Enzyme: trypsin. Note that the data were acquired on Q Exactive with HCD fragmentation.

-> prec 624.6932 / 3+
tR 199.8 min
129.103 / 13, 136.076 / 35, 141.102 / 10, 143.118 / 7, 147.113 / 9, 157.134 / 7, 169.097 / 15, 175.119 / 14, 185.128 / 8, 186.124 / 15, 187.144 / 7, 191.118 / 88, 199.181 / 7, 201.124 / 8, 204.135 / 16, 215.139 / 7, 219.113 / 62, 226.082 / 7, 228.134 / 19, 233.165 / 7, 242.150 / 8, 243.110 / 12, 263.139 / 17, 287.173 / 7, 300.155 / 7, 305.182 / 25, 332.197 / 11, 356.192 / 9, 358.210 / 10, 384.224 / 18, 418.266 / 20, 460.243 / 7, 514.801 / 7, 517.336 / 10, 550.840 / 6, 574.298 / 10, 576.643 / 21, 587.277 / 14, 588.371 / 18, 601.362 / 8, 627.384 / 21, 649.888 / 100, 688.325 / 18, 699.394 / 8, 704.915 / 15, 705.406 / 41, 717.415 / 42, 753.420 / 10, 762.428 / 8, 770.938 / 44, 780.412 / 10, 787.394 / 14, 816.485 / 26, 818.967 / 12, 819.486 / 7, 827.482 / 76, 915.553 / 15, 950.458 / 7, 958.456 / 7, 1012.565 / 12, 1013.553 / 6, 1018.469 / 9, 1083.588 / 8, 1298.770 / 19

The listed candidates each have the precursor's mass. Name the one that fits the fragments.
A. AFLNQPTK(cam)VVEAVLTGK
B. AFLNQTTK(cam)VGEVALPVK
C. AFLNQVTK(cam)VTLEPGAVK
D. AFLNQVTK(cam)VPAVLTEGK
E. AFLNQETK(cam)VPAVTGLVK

Option: A; peptide: AFLNQPTK(cam)VVEAVLTGK. Matched b and y ion counts: 18 for A, 8 for B, 8 for C, 10 for D and 9 for E.

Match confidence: highly likely
Identified fragments: 649.89 (y12^2), 191.12 (a2), 827.48 (y15^2), 219.11 (b2), 770.94 (y14^2), 717.42 (y7), 705.41 (y13-NH3^2), 816.49 (y8), 305.18 (y3), 418.27 (y4), 228.13 (internal LN), 1298.77 (y12), 384.22 (internal PTK(cam)), 588.37 (y6), 204.14 (y2), 915.55 (y9), 704.92 (y13-H2O^2), 186.12 (y2-H2O), 129.10 (y1-H2O), 243.11 (internal NQ), 818.97 (y15-NH3^2), 332.20 (b3), 517.34 (y5), 574.30 (b5), 356.19 (internal LNQ), 147.11 (y1), 601.36 (y11^2), 201.12 (y4-NH3^2), 762.43 (y14-NH3^2), 300.16 (internal VEA), 187.14 (internal LT-CO), 215.14 (internal LT), 287.17 (y3-H2O), 550.84 (y10^2)